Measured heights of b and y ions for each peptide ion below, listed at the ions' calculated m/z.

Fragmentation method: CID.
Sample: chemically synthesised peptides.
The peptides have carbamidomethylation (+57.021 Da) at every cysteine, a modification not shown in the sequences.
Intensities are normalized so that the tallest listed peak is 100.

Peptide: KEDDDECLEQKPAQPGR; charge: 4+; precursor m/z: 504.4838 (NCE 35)
165.100 2 y3^2
175.119 1 y1
187.090 1 b3^2
229.130 1 y4^2
232.140 1 y2
251.817 1 y7^3
258.145 1 b2
294.503 1 y8^3
302.116 1 b5^2
313.174 2 y6^2
329.193 46 y3
337.517 5 y9^3
366.638 7 b6^2
373.172 2 b3
375.212 26 y10^3
377.222 7 y7^2
428.556 27 y11^3
441.251 34 y8^2
446.653 30 b7^2
457.252 12 y4
464.198 2 b11^3
471.570 4 y12^3
488.199 8 b4
503.195 1 b8^2
509.912 1 y13^3
520.228 6 b13^3
528.289 2 y5
548.255 2 y14^3
562.315 43 y10^2
562.914 100 b14^3
567.716 28 b9^2
586.597 1 y15^3
595.265 1 b15^3
603.226 6 b5
614.272 2 b16^3
625.342 15 y6
629.611 1 y16^3
631.746 8 b10^2
642.330 15 y11^2
695.793 10 b11^2
732.268 11 b6
744.320 1 b12^2
753.437 1 y7
764.365 1 y13^2
779.838 8 b13^2
843.867 6 b14^2
879.392 1 y15^2
881.495 1 y8
892.299 13 b7
892.394 13 b15^2
1005.383 4 b8
1134.426 1 b9
1262.484 1 b10

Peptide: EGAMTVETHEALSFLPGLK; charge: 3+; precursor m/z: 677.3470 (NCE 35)
258.108 3 b3
260.197 1 y2
264.181 1 y5^2
317.218 2 y3
337.715 1 y6^2
381.231 10 y7^2
389.149 4 b4
414.271 49 y4
437.773 15 y8^2
473.292 2 y9^2
478.711 2 b9^2
490.197 2 b5
527.355 33 y5
537.813 1 y10^2
543.232 5 b10^2
578.751 13 b11^2
589.265 2 b6
606.343 10 y11^2
635.293 12 b12^2
656.867 29 y12^2
718.308 2 b7
721.388 74 y13^2
752.343 2 b14^2
761.456 100 y7
770.922 73 y14^2
808.885 9 b15^2
819.355 1 b8
821.446 72 y15^2
857.411 2 b16^2
874.540 36 y8
885.922 3 b17^2
886.966 19 y16^2
922.485 10 y17^2
942.464 4 b18^2
945.577 3 y9
956.414 2 b9
1074.619 2 y10
1085.457 1 b10
1156.494 3 b11
1269.578 1 b12
1312.726 1 y12

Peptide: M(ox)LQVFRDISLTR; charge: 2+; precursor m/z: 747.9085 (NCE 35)
261.127 2 b2
276.167 4 y2
389.185 7 b3
389.251 7 y3
396.215 1 b6^2
430.751 1 y7^2
453.729 2 b7^2
476.283 7 y4
488.254 3 b4
504.285 1 y8^2
510.271 1 b8^2
553.787 3 b9^2
553.819 3 y9^2
589.367 100 y5
610.329 2 b10^2
617.849 4 y10^2
635.322 2 b5
674.391 10 y11^2
704.394 16 y6
791.423 4 b6
860.495 1 y7
906.450 59 b7
1007.563 1 y8
1019.534 6 b8
1106.566 4 b9
1106.632 4 y9
1219.650 8 b10
1234.690 1 y10
1320.698 8 b11
1347.774 1 y11

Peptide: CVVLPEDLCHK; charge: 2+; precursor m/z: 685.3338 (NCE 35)
260.106 19 b2
284.172 2 y2
359.175 41 b3
401.182 4 y6^2
444.202 12 y3
449.708 4 y7^2
472.259 14 b4
506.250 5 y8^2
555.784 16 y9^2
557.286 18 y4
569.312 6 b5
605.318 9 y10^2
612.281 20 b10^2
672.313 6 y5
698.354 3 b6
801.356 4 y6
813.381 7 b7
898.409 100 y7
926.465 7 b8
1011.493 29 y8
1086.496 3 b9
1110.561 25 y9
1209.630 1 y10
1223.555 7 b10

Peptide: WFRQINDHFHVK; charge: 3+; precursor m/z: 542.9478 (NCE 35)
192.124 1 y3^2
246.181 8 y2
334.155 27 b2
334.187 27 y5^2
366.203 2 b5^2
383.240 7 y3
391.701 2 y6^2
423.224 4 b6^2
448.722 7 y7^2
480.738 5 b7^2
490.256 7 b3
505.264 8 y8^2
530.309 18 y4
549.267 6 b8^2
569.294 1 y9^2
618.315 3 b4
622.802 13 b9^2
647.344 16 y10^2
667.367 9 y5
691.331 88 b10^2
720.878 31 y11^2
731.399 10 b5
740.865 100 b11^2
782.394 7 y6
845.442 3 b6
896.437 3 y7
960.469 17 b7
1009.521 1 y8
1097.528 3 b8
1244.596 3 b9

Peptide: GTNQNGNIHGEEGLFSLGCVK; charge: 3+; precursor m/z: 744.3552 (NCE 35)
232.120 1 y4^2
246.181 2 y2
273.119 1 b3
288.662 5 y5^2
332.178 1 y6^2
401.178 8 b4
405.713 4 y7^2
406.212 11 y3
462.255 9 y8^2
463.233 70 y4
490.765 3 y9^2
497.228 8 b10^2
515.221 9 b5
561.750 10 b11^2
572.242 8 b6
576.317 29 y5
626.271 20 b12^2
648.319 8 y12^2
654.782 17 b13^2
663.349 72 y6
711.324 32 b14^2
716.848 47 y13^2
773.390 13 y14^2
784.858 26 b15^2
799.369 6 b8
810.418 100 y7
828.374 8 b16^2
830.412 9 y15^2
858.922 55 y16^2
884.916 28 b17^2
913.427 13 b18^2
915.944 99 y17^2
923.502 8 y8
936.428 9 b9
979.973 18 y18^2
980.523 44 y9
1036.995 41 y19^2
1042.976 15 b20^2
1087.518 2 y20^2
1109.566 11 y10
1122.492 4 b11
1238.609 4 y11
1251.535 3 b12
1295.630 8 y12
1308.556 1 b13
1421.640 3 b14
1432.689 1 y13

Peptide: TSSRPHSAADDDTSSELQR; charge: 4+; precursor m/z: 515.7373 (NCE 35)
152.092 1 y2^2
175.119 11 y1
189.087 5 b2
208.634 5 y3^2
222.782 1 b6^3
273.156 3 y4^2
275.472 1 b8^3
276.119 2 b3
299.151 3 b9^3
303.178 36 y2
316.672 25 y5^2
337.493 2 b10^3
360.188 37 y6^2
375.836 1 b11^3
377.186 4 b7^2
410.712 9 y7^2
412.704 6 b8^2
414.178 8 b12^3
416.262 78 y3
447.860 59 b13^3
448.223 59 b9^2
468.225 5 y8^2
476.871 13 b14^3
505.882 100 b15^3
529.273 6 b5
545.304 42 y4
548.896 25 b16^3
563.250 6 b11^2
583.252 1 y10^2
586.591 48 b17^3
595.610 8 y16^3
618.771 11 y11^2
620.763 77 b12^2
624.621 5 y17^3
629.277 49 b18^3
632.336 80 y5
653.631 11 y18^3
666.332 5 b6
671.287 89 b13^2
714.803 95 b14^2
719.368 28 y6
753.364 1 b7
758.319 20 b15^2
766.335 1 y14^2
820.416 1 y7
822.840 45 b16^2
895.438 1 b9

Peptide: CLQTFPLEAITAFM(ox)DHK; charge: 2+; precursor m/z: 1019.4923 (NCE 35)
284.172 1 y2
399.199 1 y3
402.181 5 b3
489.739 1 y8^2
503.228 4 b4
525.258 1 y9^2
546.234 4 y4
646.321 5 y11^2
650.297 6 b5
693.302 5 y5
747.349 3 b6
764.340 5 y6
768.382 3 y13^2
818.906 4 y14^2
860.433 4 b7
865.387 17 y7
882.935 8 y15^2
946.440 7 b16^2
978.471 15 y8
989.476 8 b8
1049.508 12 y9
1060.513 3 b9
1173.597 3 b10
1178.551 8 y10
1274.645 3 b11
1291.635 3 y11
1345.682 1 b12
1388.688 100 y12
1492.750 1 b13
1535.756 12 y13
1636.804 8 y14
1639.786 1 b14
1754.813 2 b15
1764.863 2 y15

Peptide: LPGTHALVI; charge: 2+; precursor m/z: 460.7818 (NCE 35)
132.102 3 y1
211.144 2 b2
231.170 18 y2
253.640 1 b5^2
268.166 1 b3
289.158 2 b6^2
327.203 1 y6^2
344.254 1 y3
345.700 10 b7^2
355.713 1 y7^2
369.213 1 b4
395.235 100 b8^2
404.240 43 y8^2
415.292 2 y4
506.272 4 b5
552.350 1 y5
577.309 7 b6
653.398 1 y6
690.393 37 b7
710.420 8 y7
789.462 52 b8
807.472 5 y8

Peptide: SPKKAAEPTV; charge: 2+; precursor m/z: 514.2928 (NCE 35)
185.092 6 b2
219.134 14 y2
256.663 1 b5^2
292.182 1 b6^2
313.187 6 b3
316.187 69 y3
356.703 2 b7^2
358.203 1 y7^2
405.229 20 b8^2
422.250 43 y8^2
441.282 11 b4
445.229 6 y4
455.753 100 b9^2
470.777 20 y9^2
583.356 20 b6
587.304 2 y6
712.399 100 b7
715.398 16 y7
809.452 2 b8
843.493 10 y8
910.499 2 b9
940.546 1 y9